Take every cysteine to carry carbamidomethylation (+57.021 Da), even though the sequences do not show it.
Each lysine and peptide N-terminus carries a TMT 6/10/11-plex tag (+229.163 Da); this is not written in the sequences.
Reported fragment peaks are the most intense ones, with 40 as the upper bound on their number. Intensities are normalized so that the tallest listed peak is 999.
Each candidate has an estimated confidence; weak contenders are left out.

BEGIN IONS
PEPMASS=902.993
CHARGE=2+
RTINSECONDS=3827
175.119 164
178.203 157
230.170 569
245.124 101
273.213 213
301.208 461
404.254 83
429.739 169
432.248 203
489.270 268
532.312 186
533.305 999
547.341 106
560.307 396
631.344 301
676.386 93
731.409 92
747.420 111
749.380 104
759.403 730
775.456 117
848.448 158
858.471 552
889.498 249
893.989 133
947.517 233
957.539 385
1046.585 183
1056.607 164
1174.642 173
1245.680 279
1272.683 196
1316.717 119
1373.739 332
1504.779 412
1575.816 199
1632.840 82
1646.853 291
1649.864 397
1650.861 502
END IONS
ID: AMGAAQVVVTDLSASR
Confidence: very strong
Alternatives: nothing close
Mods: only the fixed ones | Monoisotopic mass: 1803.9716 Da | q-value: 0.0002 | Protein match: Sorbitol dehydrogenase (Sord, Q64442) | Taxon: Mus musculus | Precursor neutral mass: 1803.971 Da | Order taken from the database: T10-D11, L12-S15
Fragment assignments: y1 at 175.119, y5 at 533.305, y7 at 749.380, y8 at 848.448, y9 at 947.517, y10 at 1046.585, y11 at 1174.642, y12 at 1245.680, y13 at 1316.717, y14 at 1373.739, y15 at 1504.779, b1 at 301.208, b2 at 432.248, b3 at 489.270, b4 at 560.307, b5 at 631.344, b6 at 759.403, b7 at 858.471, b8 at 957.539, b9 at 1056.607, b11 at 1272.683, y2-NH3 at 245.124, a1 at 273.213, a2 at 404.254, a4 at 532.312, a6 at 731.409, precursor-H2O++ at 893.989, tag ion at 230.170
Likely co-fragmented peptide: TFPTVNPSTGEVICQVAEGNK [z=3] - y3 at 547.341, b4 at 676.386, y5 at 747.420, b5 at 775.456, b6 at 889.498

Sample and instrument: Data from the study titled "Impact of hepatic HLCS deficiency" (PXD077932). Organism(s): Mus musculus. The sample: run type: fraction series; material: liver; genotype: Hlcs floxed; time: 24 h fasted; tmt mix: eGFP-injected control and iCre-injected Hlcs liver knockout; fraction: 4. The sample was digested using trypsin. Peptides were fragmented with HCD and the spectra were recorded on Orbitrap Fusion Lumos.